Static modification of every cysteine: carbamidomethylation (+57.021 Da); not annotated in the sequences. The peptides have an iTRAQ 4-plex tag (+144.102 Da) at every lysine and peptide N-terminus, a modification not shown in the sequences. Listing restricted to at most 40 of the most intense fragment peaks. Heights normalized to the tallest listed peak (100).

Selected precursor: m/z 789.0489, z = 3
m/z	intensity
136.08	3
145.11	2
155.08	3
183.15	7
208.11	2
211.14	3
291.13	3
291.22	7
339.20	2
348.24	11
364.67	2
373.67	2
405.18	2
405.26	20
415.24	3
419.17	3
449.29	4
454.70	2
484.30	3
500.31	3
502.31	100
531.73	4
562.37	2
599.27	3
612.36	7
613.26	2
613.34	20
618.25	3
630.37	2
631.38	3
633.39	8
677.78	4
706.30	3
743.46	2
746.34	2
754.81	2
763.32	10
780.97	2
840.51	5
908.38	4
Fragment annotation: 291.22 [y_1], 348.24 [y_2], 405.26 [y_3], 502.31 [y_4], 630.37 [y_5], 743.46 [y_6], 840.51 [y_7], 419.17 [b_5++], 908.38 [b_6], 454.70 [b_6++], 531.73 [b_8++], 613.26 [b_9++], 677.78 [b_10++], 706.30 [b_11++], 763.32 [b_12++], 484.30 [y_4-H2O], 613.34 [y_5-NH3], 754.81 [b_12-NH3++], 155.08 [int(PG)], 183.15 [int(PI-CO)], 211.14 [int(PI)], 339.20 [int(PIQ)], 618.25 [int(PGYEGN)], 136.08 [imm. Y]
Proposed peptide: RCESCAPGYEGNPIQPGGK [0.99]
PTMs: only the fixed ones
Formula: C93[13C]6H157N29[15N]2O32S2
Calculated monoisotopic mass: 2364.1194 Da
Explained intensity: 82%
Cleavages seen: 13 of 18
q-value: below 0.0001
Protein: Basement membrane-specific heparan sulfate proteoglycan core protein (HSPG2, P98160)
Residues the ladder does not order: R1-C5, P7-G8

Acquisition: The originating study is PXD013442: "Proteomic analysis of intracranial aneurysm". The biological source of the sample is Homo sapiens. Recorded for this sample: material: brain vessel tissue; groups in itraq mix: control and three intracranial aneurysm subgroups (pooled). Protease: trypsin. The instrument in this experiment was LTQ Orbitrap; ions were fragmented by HCD.